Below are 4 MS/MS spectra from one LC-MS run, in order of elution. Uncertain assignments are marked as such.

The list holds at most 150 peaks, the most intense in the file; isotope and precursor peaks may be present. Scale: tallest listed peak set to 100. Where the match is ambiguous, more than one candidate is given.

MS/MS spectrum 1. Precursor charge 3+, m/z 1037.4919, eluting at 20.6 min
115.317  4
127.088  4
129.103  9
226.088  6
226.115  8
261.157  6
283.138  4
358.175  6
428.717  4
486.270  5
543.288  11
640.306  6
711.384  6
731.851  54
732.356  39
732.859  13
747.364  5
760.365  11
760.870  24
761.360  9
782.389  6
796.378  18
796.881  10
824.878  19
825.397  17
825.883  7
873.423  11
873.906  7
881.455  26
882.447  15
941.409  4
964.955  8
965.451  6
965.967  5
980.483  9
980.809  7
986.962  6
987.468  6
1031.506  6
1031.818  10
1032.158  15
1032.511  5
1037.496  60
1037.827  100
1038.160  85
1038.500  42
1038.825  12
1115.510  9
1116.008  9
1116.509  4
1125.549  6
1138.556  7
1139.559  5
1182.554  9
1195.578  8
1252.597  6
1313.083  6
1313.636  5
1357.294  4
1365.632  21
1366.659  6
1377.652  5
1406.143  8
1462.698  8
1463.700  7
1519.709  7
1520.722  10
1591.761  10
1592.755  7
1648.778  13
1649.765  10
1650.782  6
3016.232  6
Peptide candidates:
1) GDKGPAGERGEAGPP(+15.99)GAAGPP(+15.99)GGP(+15.99)GSP(+15.99)GPAGPQGGK	35%
2) something else	65%
Precursor neutral mass: 3109.454 Da
Fragment ions:
ion	m/z
y3	261.16
y5	486.27
y6	543.29
y8	711.38
y10	881.46
y13	1138.56
y14	1195.58
y15	1252.60
y16	1365.63
y17	1462.70
y17 2+	731.85
y18	1519.71
y18 2+	760.37
y23 2+	964.96
b4	358.18
b12	1125.55
b13	1182.55
b14 2+	640.31
b17	1520.72
b17 2+	760.87
b18	1591.76
b18 2+	796.38
b19	1648.78
b19 2+	824.88
b20 2+	873.42
b23 2+	986.96
b26 2+	1115.51
b31 2+	1313.08
y1-H2O	129.10
b3-H2O	283.14
p-H2O 3+	1031.51
p-NH3 3+	1031.82
p 3+	1037.50
y17 2+ isotope	732.36
y17 2+ 2nd isotope	732.86
b18 2+ isotope	796.88
y23 2+ isotope	965.45
b23 2+ isotope	987.47
p-NH3 3+ isotope	1032.16
p 3+ isotope	1037.83
p 3+ 2nd isotope	1038.16
p 3+ 3rd isotope	1038.50
b26 2+ isotope	1116.01
b26 2+ 2nd isotope	1116.51
y13 isotope	1139.56
y17 isotope	1463.70
b18 isotope	1592.76

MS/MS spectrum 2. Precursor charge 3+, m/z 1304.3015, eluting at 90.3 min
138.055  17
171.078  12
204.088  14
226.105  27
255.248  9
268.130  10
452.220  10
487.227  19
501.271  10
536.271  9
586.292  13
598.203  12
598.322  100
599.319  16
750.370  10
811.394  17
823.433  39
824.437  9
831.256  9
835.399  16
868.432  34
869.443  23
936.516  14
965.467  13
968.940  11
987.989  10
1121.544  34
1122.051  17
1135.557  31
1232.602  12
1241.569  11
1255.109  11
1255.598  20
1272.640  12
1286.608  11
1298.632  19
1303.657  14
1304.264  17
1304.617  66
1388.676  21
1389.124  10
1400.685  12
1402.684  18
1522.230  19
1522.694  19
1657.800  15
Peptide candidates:
1) GRTGDVGPAGPP(+15.99)GPP(+15.99)GPP(+15.99)GPP(+15.99)GPPSGGFDFSFLPQPPQEK	35%
2) something else	65%
Precursor neutral mass: 3909.883 Da
Fragment ions:
ion	m/z
y4	501.27
y5	598.32
y7	823.43
y8	936.52
y18 2+	987.99
y21 2+	1121.54
y24 2+	1255.11
y27 2+	1388.68
y30 2+	1522.23
b5	487.23
b6	586.29
b9	811.39
b10	868.43
b11	965.47
b13	1135.56
b14	1232.60
b16	1402.68
b17 2+	750.37
b19 2+	835.40
p-NH3 3+	1298.63
int P(+15.99)G	171.08
int GPP(+15.99)	268.13
y5 isotope	599.32
y7 isotope	824.44
b10 isotope	869.44
y21 2+ isotope	1122.05

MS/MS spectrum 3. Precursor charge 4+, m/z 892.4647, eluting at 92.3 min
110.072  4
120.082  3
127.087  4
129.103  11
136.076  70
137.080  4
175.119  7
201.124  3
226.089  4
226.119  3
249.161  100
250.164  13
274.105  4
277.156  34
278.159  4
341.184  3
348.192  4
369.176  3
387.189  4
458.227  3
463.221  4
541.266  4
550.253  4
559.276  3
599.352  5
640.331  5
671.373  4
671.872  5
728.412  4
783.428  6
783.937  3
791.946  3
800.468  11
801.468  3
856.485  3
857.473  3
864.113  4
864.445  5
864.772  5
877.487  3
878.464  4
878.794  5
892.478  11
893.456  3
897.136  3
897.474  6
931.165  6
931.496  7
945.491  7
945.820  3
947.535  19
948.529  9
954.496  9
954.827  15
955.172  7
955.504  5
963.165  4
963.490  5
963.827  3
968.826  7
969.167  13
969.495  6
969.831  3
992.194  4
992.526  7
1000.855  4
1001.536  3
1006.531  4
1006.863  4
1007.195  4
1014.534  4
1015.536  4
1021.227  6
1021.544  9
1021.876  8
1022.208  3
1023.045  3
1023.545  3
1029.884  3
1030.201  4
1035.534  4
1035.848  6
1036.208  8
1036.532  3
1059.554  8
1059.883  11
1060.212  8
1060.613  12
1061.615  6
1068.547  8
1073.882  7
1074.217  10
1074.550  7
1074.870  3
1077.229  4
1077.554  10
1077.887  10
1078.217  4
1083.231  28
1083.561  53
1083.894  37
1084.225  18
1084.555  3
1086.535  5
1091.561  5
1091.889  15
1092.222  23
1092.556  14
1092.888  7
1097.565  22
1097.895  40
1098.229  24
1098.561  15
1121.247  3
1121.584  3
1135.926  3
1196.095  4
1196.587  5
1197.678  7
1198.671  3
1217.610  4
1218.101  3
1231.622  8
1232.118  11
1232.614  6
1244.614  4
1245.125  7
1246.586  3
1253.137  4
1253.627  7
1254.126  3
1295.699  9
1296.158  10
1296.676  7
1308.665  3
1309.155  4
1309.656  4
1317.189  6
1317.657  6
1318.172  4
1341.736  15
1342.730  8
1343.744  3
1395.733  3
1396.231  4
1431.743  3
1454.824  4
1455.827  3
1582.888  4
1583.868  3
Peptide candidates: none found
Precursor neutral mass: 3565.830 Da

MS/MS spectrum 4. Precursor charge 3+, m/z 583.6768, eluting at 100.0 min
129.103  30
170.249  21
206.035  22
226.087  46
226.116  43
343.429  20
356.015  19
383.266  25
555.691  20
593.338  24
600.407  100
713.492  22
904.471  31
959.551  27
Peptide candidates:
1) TKYISPVDMLGVLLAK at M+1	90%
Modified residues: none
Explained intensity: 58%
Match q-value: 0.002
From protein: Nebulin isoform X1 (NEB, A0ABM5F1Q5)
Protein positions: 2351-2366
Precursor neutral mass: 1748.009 Da (M+1 peak)
Fragment ions:
ion	m/z
y6	600.41
y7	713.49
y9	959.55
b5	593.34
b8	904.47
y1-H2O	129.10
int LGVL	383.27

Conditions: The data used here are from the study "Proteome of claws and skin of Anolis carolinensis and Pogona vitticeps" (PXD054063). Species listed for the study: Anolis carolinensis and Pogona vitticeps. The sample: material: back skin. Protease used: trypsin. Mass spectrometer Orbitrap Exploris 480, fragmentation HCD.